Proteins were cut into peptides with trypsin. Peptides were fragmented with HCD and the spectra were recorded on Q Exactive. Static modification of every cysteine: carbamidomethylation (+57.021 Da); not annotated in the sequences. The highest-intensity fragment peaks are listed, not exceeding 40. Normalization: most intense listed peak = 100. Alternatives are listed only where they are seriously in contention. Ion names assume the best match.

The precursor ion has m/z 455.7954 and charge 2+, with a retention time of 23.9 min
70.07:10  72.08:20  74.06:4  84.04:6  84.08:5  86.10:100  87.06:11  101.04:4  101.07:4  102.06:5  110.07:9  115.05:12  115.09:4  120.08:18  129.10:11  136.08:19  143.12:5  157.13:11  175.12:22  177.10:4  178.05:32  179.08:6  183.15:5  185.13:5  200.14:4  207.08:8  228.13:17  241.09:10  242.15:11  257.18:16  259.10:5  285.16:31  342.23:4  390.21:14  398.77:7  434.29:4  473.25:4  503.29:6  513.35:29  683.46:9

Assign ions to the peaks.
175.12 y1 +R; 513.35 y4 +PIK; 257.18 y4^2; 683.46 y6 +GL; 342.23 y6^2; 398.77 y7^2 +L; 115.05 b1 +[Carbamyl]-A; 228.13 b2 +L; 285.16 b3 +G; 87.06 a1; 200.14 a2; 70.07 P immonium; 84.08 K-17 immonium; 86.10 L/I immonium

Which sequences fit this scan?
[Carbamyl]-ALGLPIKR, fairly confident, 85%

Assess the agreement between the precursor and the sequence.
Using the theoretical m/z of 455.7953, one obtains an error of +0.3 ppm.

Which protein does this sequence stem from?
Threonine synthase (ERJ77_13135, A0AAW4BCG1), residues 259 to 266; it is shared, with other genes numbering 4.

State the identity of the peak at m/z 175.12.
For m/z 175.12, the assignment is y1: the last residue (R), charge 1+.